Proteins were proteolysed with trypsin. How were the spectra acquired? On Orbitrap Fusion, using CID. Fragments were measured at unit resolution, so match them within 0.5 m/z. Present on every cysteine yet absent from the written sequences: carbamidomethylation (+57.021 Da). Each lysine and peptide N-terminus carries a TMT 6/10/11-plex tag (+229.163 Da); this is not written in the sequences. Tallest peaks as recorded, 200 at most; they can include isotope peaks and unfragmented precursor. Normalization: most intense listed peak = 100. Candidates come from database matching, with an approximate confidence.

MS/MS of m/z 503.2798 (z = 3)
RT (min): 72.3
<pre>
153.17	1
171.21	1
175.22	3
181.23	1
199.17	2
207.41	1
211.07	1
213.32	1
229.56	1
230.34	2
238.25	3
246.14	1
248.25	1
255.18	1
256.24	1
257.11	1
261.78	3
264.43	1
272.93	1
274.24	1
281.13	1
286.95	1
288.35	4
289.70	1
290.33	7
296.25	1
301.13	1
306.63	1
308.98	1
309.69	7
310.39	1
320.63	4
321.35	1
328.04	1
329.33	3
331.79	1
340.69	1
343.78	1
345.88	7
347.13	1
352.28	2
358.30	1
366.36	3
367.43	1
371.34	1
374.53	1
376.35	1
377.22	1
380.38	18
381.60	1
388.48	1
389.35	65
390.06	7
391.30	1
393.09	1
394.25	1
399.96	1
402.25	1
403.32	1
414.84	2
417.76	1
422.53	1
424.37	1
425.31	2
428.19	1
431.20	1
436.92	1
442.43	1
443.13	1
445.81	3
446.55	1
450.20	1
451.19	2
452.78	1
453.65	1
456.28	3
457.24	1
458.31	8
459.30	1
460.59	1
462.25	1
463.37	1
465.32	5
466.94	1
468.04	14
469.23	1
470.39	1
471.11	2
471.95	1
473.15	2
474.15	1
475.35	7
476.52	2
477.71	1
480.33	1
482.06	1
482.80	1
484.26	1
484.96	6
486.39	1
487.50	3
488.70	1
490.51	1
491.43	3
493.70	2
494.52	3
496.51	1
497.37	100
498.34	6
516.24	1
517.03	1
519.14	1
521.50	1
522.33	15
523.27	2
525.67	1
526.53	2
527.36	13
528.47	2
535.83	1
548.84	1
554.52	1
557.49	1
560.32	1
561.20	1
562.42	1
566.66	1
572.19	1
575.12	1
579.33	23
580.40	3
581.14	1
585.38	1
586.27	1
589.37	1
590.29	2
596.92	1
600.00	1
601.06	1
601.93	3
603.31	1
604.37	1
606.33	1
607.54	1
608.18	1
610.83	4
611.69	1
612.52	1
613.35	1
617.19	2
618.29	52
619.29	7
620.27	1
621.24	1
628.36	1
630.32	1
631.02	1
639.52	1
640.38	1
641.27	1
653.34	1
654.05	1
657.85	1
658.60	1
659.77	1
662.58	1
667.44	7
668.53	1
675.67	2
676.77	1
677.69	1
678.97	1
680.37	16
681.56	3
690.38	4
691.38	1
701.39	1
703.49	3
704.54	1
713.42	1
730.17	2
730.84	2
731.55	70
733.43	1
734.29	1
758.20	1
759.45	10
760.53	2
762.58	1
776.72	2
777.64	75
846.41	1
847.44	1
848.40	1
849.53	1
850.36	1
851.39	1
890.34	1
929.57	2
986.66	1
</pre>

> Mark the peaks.
y1: 175.22
y4²⁺: 261.78
y2: 288.35
y5²⁺: 290.33
b1: 329.33
y7-H2O²⁺: 380.38
y7²⁺: 389.35
y8²⁺: 445.81
b6-H2O²⁺: 456.28
b2: 458.31
b2 iso1: 459.30
b6²⁺: 465.32
p-H2O³⁺: 497.37
y4: 522.33
y4 iso1: 523.27
y5: 579.33
y5 iso1: 580.40
b9²⁺: 610.83
b3: 618.29
b3 iso1: 619.29
b10²⁺: 667.44
y6: 680.37
y6 iso1: 681.56
b4: 731.55
y7-H2O: 759.45
y7-H2O iso1: 760.53
y7: 777.64

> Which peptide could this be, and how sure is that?
1) VECLPTGPHIR 99%

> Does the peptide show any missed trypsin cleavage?
No site was missed.

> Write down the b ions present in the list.
b1, b2, b3, b4, b6, b9 and b10.